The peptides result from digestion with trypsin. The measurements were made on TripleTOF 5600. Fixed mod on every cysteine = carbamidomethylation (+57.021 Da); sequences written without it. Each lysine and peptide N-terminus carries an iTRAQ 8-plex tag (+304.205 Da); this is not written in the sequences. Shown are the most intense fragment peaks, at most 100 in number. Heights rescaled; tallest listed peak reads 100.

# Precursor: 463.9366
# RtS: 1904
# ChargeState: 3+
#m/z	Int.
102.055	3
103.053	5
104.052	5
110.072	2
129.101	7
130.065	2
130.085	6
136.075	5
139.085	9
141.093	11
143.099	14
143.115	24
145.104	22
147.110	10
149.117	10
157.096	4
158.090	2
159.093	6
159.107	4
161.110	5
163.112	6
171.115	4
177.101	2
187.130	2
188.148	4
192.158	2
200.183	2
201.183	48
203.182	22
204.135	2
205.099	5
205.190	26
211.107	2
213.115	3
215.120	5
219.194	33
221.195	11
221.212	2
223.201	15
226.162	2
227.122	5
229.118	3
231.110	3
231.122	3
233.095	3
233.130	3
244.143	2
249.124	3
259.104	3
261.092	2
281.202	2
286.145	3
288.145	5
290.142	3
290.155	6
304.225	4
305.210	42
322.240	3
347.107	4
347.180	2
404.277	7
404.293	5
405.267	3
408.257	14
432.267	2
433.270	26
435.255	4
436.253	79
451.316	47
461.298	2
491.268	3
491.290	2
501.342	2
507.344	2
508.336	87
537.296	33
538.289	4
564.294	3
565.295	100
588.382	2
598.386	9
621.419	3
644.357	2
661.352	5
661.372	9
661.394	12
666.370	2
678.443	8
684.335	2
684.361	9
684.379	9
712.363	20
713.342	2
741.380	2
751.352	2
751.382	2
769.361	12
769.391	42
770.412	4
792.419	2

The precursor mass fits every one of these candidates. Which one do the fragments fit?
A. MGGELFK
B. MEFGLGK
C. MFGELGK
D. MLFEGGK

(B)

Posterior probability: 0.99
Peak assignments: 102.055 is E immonium, 104.052 is M immonium, 177.101 is FG-CO internal, 205.099 is FG internal, 226.162 is y1++, 305.210 is whole tag, 408.257 is a1, 436.253 is b1, 451.316 is y1, 508.336 is y2, 537.296 is a2, 565.295 is b2, 621.419 is y3, 678.443 is y4, 684.361 is a3, 712.363 is b3, 751.382 is b4-H2O, 769.391 is b4